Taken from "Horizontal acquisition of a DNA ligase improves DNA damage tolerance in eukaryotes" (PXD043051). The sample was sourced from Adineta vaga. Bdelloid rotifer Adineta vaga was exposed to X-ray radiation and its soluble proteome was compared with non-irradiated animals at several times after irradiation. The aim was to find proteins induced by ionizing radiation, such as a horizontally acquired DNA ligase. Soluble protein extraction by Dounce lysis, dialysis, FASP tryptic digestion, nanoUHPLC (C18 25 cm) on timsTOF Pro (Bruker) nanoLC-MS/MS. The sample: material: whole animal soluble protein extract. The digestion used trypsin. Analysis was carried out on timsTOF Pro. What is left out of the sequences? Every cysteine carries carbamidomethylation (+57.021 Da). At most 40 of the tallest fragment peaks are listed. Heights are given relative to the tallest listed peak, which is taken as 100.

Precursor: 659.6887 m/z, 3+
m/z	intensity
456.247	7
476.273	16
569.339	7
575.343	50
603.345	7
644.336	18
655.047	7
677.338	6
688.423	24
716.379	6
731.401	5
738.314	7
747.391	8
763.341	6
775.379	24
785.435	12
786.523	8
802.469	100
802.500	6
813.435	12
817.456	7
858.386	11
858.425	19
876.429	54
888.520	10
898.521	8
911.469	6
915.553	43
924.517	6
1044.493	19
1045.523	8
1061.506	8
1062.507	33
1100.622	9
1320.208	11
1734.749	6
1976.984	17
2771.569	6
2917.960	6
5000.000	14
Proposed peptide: KWLTDMTWLNLVELSK
Reliability: very strong, 99%
PTMs: none
Formula: C92H145N21O25S
Calculated mass: 1976.0441 Da
Mass error: +0.1 ppm
Matched intensity: 68%
Bond coverage: 8 of 15
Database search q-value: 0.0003
Precursor neutral mass: 1976.044 Da
Order taken from the database: K1-D5, E13-K16
Marked peaks: 456.247 is int NLVE | 476.273 is y4 | 575.343 is y5 | 644.336 is b5 | 688.423 is y6 | 747.391 is a6 | 775.379 is b6 | 785.435 is y7-NH3 | 802.469 is y7 | 858.425 is b7-H2O | 876.429 is b7 | 898.521 is y8-NH3 | 915.553 is y8 | 1044.493 is b8-H2O | 1062.507 is b8